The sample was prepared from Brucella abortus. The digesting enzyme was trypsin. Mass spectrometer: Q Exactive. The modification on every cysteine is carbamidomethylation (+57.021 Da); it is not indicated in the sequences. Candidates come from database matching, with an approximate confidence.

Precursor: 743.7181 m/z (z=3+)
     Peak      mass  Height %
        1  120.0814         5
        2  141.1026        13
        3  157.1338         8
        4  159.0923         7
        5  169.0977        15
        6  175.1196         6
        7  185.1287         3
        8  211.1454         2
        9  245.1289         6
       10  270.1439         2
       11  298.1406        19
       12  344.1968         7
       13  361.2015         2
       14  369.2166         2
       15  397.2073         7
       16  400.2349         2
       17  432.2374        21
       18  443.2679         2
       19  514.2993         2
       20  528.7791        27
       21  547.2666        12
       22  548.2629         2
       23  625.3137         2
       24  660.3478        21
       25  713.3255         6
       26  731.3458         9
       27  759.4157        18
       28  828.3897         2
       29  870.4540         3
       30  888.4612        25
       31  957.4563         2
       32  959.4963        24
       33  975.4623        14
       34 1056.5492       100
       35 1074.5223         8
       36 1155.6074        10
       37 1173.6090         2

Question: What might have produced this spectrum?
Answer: ALGWSSEPFVVPAEVLDAWR
Confidence in the match: 0.99

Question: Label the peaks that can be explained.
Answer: 120.0814: imm F | 141.1026: int PA-CO | 157.1338: a2 | 159.0923: imm W | 169.0977: int PA | 175.1196: y1 | 185.1287: b2 | 245.1289: int PF | 298.1406: int PAE | 344.1968: int PFV | 361.2015: y2 | 397.2073: int VPAE | 432.2374: y3 | 443.2679: int PFVV | 528.7791: y9^2 | 547.2666: y4 | 660.3478: y5 | 713.3255: b7-H2O | 731.3458: b7 | 759.4157: y6 | 828.3897: b8 | 870.4540: y7-H2O | 888.4612: y7 | 957.4563: b9-H2O | 959.4963: y8 | 975.4623: b9 | 1056.5492: y9 | 1074.5223: b10 | 1155.6074: y10 | 1173.6090: b11